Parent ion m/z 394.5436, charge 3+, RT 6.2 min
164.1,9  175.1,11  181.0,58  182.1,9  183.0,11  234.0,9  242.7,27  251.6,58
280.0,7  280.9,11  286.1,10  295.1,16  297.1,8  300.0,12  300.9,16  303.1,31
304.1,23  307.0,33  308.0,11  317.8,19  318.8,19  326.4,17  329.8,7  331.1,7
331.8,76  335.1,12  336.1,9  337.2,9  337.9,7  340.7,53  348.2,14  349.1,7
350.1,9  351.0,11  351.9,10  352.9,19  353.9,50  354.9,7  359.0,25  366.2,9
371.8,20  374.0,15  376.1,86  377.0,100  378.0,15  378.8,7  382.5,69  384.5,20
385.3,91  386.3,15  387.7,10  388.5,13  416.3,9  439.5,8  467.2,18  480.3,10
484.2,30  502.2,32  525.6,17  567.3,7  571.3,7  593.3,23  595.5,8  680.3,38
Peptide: EVADSPPPLTR
Assignment confidence: fairly high
Modified residues: none
Calculated mass: 1180.6088 Da
Error: +0.1 ppm
Backbone bonds with an ion: 3 of 10
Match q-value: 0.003
From protein: Protein ITPRID2 (Itprid2, Q922B9)
Location: 277-287
Protein's organism: Mus musculus
Observed mass: 1180.609 Da
Fragment matches: 251.6 b5²⁺ | 340.7 y6²⁺ | 680.3 y6 | 502.2 b5 | 384.5 y7²⁺ | 300.0 b3 or b6²⁺ | 175.1 y1

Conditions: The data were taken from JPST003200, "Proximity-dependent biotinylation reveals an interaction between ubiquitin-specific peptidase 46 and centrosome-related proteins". Sample source (organism): Mus musculus. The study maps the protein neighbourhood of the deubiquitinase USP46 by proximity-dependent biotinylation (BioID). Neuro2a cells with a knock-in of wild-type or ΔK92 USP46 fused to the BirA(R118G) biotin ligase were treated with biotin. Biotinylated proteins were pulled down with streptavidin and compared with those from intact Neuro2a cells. Sample conditions: strain: Neuro2a; material: cells; treatment: biotin; extract: streptavidin pull-down, SDS-PAGE gel slice, in-gel trypsin digest; method: nanoLC C18, LTQ-Orbitrap Velos Pro, data-dependent CID. Protease: trypsin. Fragment masses are of low resolution, good to about 0.5 m/z.